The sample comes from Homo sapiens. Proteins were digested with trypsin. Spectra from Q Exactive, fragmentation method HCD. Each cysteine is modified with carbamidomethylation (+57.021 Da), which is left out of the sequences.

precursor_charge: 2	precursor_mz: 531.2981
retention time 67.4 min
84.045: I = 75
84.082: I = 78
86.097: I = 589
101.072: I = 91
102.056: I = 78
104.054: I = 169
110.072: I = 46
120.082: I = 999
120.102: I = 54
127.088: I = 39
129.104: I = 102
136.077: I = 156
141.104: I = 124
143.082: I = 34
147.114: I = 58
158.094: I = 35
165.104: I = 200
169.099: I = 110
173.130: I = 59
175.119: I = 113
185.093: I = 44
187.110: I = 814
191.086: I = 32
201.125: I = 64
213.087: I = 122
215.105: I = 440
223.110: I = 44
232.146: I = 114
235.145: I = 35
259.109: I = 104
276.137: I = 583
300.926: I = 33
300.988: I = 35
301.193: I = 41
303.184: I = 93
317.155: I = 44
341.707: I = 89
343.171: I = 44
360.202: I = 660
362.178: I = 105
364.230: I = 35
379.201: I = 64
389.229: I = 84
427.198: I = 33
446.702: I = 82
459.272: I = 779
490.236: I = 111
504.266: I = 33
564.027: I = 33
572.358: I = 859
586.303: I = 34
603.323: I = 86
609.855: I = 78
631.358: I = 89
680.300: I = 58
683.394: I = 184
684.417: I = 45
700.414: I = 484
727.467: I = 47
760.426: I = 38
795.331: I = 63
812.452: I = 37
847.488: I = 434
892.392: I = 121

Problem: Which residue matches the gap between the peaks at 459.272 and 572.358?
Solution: That is a gap of 113.086, so it matches leucine or isoleucine (L/I) (residue mass 113.084).

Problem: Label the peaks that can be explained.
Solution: Imm-Q-NH3 84.045; Imm-L/I 86.097; Imm-Q 101.072; Imm-F 120.082; y1-NH3 158.094; y1 175.119; a2 187.110; b2 215.105; y2 232.146; int(FQ) 276.137; y3 303.184; y4-NH3 343.171; y4 360.202; b3 362.178; y5 459.272; b4 490.236; y6 572.358; b5 603.323; y7-NH3 683.394; y7 700.414; y8 847.488

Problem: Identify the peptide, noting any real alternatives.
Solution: DVFQLVGAGR
ID confidence: 99%
Runners-up: none close

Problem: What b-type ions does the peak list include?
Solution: b2, b3, b4 and b5.

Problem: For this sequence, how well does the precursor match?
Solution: Calculation gives m/z 531.2905, hence an error of +14.2 ppm.